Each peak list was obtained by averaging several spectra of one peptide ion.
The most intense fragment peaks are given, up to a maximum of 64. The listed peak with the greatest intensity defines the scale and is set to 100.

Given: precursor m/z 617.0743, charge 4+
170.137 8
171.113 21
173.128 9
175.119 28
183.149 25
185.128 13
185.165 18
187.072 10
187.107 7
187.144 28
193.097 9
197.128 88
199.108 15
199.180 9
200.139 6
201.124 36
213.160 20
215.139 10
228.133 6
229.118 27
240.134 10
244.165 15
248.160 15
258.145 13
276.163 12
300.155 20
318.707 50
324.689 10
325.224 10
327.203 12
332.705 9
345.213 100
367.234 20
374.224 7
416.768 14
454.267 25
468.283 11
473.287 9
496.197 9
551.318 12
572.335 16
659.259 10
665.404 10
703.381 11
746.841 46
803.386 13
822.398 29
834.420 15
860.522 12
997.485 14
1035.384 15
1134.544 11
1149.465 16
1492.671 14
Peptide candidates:
- PVKEPIPVIPTC[+57.0215]HYMMGGIPTK (high, 99%)
Mods: carbamidomethylation on C12
Formula: C112H181N27O29S3
Intensity explained: 56%
Source protein: Succinate dehydrogenase flavoprotein subunit (sdhA, P0AC41)
Residues: 342-363
Organism: Escherichia coli
Order not shown by the fragments: P1-V2, P7-V8, P10-C12, G17-I19, T21-K22
Fragment annotation: int(GI) (171.113), int(VI-CO) (185.165), b(2) (197.128), int(PT) (199.108), int(VI) (213.160), int(GGI) (228.133), int(KE-H2O) (240.134), y(2) (248.160), int(KE) (258.145), b(5)²⁺ (276.163), b(3) (325.224), y(3)-H2O (327.203), b(6)²⁺ (332.705), y(3) (345.213), b(4) (454.267), int(KEPI) (468.283), int(PTC[+57.0215]H) (496.197), b(5) (551.318), y(6) (572.335), int(PTC[+57.0215]HY) (659.259), y(7) (703.381), y(13)²⁺ (746.841), y(14)²⁺ (803.386), y(8) (834.420), b(8) (860.522), y(9) (997.485), y(10) (1134.544), y(13) (1492.671)

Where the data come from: Sampled organism(s): Escherichia coli. Dissociation method: HCD.